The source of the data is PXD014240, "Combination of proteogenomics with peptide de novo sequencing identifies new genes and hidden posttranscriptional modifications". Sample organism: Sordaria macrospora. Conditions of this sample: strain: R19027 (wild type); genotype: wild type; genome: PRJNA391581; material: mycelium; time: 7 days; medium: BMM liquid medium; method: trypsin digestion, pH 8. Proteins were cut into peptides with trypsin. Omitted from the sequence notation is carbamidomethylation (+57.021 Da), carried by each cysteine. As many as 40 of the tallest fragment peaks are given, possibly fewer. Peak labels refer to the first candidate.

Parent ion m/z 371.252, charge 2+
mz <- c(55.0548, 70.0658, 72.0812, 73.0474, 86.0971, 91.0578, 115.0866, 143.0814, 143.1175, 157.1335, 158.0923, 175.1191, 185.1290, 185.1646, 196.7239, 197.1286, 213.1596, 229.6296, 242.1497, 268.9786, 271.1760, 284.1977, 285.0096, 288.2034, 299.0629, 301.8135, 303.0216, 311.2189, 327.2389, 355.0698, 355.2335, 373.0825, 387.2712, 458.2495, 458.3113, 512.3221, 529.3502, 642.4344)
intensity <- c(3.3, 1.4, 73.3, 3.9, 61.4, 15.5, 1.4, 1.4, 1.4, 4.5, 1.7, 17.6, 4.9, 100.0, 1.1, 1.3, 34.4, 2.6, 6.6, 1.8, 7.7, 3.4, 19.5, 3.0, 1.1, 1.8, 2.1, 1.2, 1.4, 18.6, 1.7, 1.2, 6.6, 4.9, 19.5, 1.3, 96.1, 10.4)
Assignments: 175.1191 = y1; 288.2034 = y2; 387.2712 = y3; 458.3113 = y4; 529.3502 = y5; 642.4344 = y6; 213.1596 = b2; 284.1977 = b3; 355.2335 = b4; 158.0923 = y1-NH3; 271.1760 = y2-NH3; 512.3221 = y5-NH3; 185.1646 = a2; 327.2389 = a4; 115.0866 = int AA-CO; 143.0814 = int AA; 157.1335 = int LA-CO; 185.1290 = int LA; 242.1497 = int AAV; 72.0812 = immonium V; 86.0971 = immonium L/I
Interpretation: VLAAVLR (confidence 0.99)
Formula: C34H64N10O8
Matched intensity: 85%
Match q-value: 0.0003
Protein match: Beta-lactamase-related domain-containing protein (SMACR_05655, A0A8S8ZLG5)
Residues: 296-302
Organism: Sordaria macrospora
Stretches of unproven order: none